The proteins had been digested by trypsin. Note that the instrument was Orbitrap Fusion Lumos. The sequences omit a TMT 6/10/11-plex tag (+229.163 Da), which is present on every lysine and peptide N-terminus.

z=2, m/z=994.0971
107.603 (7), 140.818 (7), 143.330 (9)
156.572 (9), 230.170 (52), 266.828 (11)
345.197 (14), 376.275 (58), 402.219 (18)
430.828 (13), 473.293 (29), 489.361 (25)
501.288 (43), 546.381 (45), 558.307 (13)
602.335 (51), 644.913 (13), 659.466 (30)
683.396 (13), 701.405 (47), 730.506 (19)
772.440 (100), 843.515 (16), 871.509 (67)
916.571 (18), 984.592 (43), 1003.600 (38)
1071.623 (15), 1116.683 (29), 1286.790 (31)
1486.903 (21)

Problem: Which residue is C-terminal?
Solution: K, that is, lysine.

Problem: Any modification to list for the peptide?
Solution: Negative.

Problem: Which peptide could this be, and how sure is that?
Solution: DGVTVAVISGEALGIK, probability 99%

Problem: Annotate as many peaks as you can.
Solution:
772.440 b6
871.509 b7
376.275 y1
230.170 intact tag
602.335 b4
701.405 b5
546.381 y3
984.592 b8
501.288 b3
1003.600 y8
1286.790 y11
659.466 y4
473.293 a3
1116.683 y9
489.361 y2
1486.903 y13
730.506 y5
916.571 y7
402.219 b2
843.515 a7
1071.623 b9
345.197 b1
683.396 b5-18

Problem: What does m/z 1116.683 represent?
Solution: The peak at m/z 1116.683 is assigned to y9, which represents the last 9 residues (ISGEALGIK), charge 1+.

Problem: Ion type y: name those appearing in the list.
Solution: y1, y2, y3, y4, y5, y7, y8, y9, y11 and y13.

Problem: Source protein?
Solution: Pirin (PIR, A0A8C0YXE9), residues 145 to 160; the same sequence is also encoded elsewhere (other genes: 1).

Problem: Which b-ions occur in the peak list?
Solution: b1, b2, b3, b4, b5, b6, b7, b8 and b9.